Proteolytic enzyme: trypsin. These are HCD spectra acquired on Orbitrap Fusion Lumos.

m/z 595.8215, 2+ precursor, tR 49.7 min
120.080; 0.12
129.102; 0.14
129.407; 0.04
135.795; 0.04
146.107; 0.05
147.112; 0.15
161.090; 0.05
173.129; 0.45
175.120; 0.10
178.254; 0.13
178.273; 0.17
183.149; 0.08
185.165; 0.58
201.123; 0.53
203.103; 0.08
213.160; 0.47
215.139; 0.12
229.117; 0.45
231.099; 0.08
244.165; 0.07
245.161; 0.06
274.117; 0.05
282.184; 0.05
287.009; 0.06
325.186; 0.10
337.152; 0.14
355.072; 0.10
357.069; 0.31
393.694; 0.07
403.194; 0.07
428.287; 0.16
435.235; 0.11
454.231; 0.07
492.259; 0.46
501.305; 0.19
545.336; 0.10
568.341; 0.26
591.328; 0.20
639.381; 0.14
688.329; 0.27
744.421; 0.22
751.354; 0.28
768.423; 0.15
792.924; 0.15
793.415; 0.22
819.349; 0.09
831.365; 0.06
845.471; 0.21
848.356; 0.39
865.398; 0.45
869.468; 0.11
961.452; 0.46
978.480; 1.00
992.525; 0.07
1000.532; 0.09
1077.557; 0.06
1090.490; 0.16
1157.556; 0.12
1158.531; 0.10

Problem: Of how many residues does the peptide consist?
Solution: 10 residues long.

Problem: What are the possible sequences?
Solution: LVLNC[Carbamidomethyl]VGPYR - confident

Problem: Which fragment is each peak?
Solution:
mz,ion
175.120,y(1)
185.165,a(2)
213.160,b(2)
435.235,y(3)
492.259,y(4)
591.328,y(5)
751.354,y(6)
865.398,y(7)
961.452,y(8)-NH3
978.480,y(8)
1077.557,y(9)

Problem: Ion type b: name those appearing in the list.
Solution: b2.

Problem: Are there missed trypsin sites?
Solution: No missed sites.

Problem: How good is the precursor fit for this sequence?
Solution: With a calculated m/z of 595.8212, the error comes to +0.6 ppm.

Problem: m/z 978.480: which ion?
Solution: The peak at m/z 978.480 is assigned to y(8), which represents the last 8 residues (LNCVGPYR), charge 1+.